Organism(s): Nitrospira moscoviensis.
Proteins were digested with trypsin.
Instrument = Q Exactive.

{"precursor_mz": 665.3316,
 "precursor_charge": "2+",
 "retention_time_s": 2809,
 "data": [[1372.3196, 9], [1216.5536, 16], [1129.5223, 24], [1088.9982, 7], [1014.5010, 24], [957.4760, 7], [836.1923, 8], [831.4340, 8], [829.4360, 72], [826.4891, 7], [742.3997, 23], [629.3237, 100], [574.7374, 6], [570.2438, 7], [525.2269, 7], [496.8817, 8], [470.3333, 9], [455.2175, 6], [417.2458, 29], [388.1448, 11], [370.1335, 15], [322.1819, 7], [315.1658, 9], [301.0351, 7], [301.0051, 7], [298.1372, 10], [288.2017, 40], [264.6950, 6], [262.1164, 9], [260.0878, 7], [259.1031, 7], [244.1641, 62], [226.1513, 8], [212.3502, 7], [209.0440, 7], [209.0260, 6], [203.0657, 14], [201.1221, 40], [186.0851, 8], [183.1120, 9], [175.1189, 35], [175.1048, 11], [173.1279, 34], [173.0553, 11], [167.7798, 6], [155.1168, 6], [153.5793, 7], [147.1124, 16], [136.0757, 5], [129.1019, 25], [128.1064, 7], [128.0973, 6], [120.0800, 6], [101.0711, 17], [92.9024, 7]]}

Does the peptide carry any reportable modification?
None.

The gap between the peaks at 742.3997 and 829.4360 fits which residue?
The difference is 87.0363, which corresponds to serine (S), residue mass 87.0320.

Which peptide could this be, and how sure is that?
ISDGQSLPDELR - high

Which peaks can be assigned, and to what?
- 101.0711: immonium Q
- 173.0553: int. DG
- 173.1279: a2
- 175.1189: y1
- 183.1120: b2-18
- 186.0851: int. GQ
- 201.1221: b2
- 203.0657: int. SD
- 260.0878: int. SDG
- 288.2017: y2
- 298.1372: b3-18
- 388.1448: int. SDGQ
- 417.2458: y3
- 570.2438: b6-18
- 629.3237: y5
- 742.3997: y6
- 829.4360: y7